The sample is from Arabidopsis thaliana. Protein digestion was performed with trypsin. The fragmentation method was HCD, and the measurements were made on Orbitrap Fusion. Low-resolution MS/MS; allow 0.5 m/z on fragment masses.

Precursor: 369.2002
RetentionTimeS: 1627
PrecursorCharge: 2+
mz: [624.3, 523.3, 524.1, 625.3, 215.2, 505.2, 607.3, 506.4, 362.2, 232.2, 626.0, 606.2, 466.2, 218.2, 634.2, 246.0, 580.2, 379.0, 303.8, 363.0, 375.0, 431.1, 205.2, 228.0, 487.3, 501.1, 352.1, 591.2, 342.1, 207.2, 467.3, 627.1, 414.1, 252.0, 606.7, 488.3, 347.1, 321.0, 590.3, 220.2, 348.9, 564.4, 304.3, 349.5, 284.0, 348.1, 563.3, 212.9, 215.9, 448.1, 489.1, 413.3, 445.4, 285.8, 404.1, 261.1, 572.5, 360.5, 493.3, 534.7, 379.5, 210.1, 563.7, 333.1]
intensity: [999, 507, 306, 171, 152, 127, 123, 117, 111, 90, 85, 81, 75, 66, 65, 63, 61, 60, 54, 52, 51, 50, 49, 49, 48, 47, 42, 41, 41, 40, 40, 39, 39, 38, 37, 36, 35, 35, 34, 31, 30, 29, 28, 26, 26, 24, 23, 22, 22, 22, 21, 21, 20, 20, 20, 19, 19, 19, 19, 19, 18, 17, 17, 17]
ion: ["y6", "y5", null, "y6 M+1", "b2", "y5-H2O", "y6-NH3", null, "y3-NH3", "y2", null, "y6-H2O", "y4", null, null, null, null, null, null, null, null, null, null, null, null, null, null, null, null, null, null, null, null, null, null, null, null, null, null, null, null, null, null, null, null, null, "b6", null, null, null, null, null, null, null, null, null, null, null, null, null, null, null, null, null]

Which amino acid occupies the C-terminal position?
R = arginine.

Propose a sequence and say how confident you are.
#1 ITGSFGR (99%)

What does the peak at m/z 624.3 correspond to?
It is y6 at m/z 624.3: the last 6 residues (TGSFGR), charge 1+.